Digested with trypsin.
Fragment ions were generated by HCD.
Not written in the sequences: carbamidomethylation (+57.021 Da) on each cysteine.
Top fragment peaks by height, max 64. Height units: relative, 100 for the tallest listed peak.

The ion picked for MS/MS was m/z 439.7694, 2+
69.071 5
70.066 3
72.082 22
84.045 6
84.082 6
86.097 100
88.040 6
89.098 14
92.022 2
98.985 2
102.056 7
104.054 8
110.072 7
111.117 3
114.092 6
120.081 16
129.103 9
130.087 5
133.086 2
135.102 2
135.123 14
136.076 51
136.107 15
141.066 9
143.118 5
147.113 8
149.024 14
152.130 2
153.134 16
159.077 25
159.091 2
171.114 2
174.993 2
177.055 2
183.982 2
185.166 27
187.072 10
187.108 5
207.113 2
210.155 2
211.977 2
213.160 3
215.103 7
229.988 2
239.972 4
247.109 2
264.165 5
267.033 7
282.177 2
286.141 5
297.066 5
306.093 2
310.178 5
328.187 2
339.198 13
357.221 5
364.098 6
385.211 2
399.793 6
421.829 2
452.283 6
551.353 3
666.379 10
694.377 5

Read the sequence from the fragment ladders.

With a charge of 2+, the precursor at m/z 439.7694 amounts to 877.524 Da as a neutral molecule.

From a start of water plus a proton (19.018), the y ions read from the C-terminal end:
y1 153.134: +134.116 = K(+6.02)
y2 282.177: +129.043 = E
y3 339.198: +57.021 = G
y4 452.283: +113.085 = L/I
y5 551.353: +99.070 = V
y6 666.379: +115.026 = D
From the last y ion to the whole peptide (MH+): 212.15 = a gap that fits L/I + V (order open)

b fragments, read from the N-terminus, starting with one proton (1.007):
b2 213.160: +212.153 = a gap that fits L/I + V (order open)
b3 328.187: +115.027 = D

The steps fix [212.153 Da]DVLGEK(+6), where a mass stands for residues that they leave open. Read L as L or I.

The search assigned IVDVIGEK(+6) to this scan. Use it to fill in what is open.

212.153 Da is IV, whose residues add up to 212.152.
Total: 877.522 Da calculated, 877.524 Da from the precursor.

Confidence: 99%
Ion assignments: 72.082 Imm-V; 84.045 Imm-E-H2O; 86.097 Imm-L/I; 88.040 Imm-D; 102.056 Imm-E; 135.123 y1-H2O; 136.107 y1-NH3; 143.118 internal IG-CO; 153.134 y1; 159.077 internal GE-CO; 171.114 internal IG; 185.166 a2; 187.072 internal GE; 187.108 internal VD-CO; 213.160 b2; 215.103 internal VD; 264.165 y2-H2O; 282.177 y2; 310.178 b3-H2O; 328.187 b3; 339.198 y3; 385.211 internal DVIG; 452.283 y4; 551.353 y5; 666.379 y6